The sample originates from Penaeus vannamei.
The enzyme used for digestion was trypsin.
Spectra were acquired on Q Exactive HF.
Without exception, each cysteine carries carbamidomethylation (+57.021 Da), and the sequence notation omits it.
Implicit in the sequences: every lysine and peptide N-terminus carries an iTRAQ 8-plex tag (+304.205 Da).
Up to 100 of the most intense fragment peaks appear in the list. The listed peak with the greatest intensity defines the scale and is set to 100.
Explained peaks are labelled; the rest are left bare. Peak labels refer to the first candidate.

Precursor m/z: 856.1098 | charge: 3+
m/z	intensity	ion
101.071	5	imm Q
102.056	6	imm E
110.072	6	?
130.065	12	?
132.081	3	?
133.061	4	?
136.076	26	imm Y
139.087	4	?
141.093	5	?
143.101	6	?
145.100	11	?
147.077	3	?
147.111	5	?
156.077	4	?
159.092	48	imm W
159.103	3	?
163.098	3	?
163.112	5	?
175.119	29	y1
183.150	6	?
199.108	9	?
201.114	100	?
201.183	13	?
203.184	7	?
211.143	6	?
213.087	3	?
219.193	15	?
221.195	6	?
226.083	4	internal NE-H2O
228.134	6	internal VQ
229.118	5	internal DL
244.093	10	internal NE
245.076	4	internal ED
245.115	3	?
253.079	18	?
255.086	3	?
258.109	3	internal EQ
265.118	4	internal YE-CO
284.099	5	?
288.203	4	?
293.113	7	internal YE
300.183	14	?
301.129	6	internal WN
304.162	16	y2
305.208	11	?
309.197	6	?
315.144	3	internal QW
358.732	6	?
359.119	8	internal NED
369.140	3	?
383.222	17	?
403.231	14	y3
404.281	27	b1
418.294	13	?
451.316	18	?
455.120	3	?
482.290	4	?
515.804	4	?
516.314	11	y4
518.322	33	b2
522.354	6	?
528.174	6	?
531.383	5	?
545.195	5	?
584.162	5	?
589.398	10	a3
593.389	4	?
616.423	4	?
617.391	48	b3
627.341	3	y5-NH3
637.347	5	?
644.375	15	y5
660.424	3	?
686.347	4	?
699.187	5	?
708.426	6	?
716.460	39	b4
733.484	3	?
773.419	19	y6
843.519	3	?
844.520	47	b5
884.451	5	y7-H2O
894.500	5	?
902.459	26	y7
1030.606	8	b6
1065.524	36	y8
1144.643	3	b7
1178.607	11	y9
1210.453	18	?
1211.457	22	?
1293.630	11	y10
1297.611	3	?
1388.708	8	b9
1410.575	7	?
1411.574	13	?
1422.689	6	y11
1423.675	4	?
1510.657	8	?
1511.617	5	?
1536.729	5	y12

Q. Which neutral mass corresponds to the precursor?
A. 2565.308 Da, found by subtracting 1.00728 from the m/z and multiplying the difference by 3.

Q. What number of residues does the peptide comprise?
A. It has 18 residues.

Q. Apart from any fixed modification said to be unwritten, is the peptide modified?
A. Nope.

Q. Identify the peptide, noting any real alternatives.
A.
1. VNVVQWNEDLYEEQLVER | 0.99

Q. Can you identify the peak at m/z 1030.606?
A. The peak at m/z 1030.606 is b6: the first 6 residues (VNVVQW), charge 1+.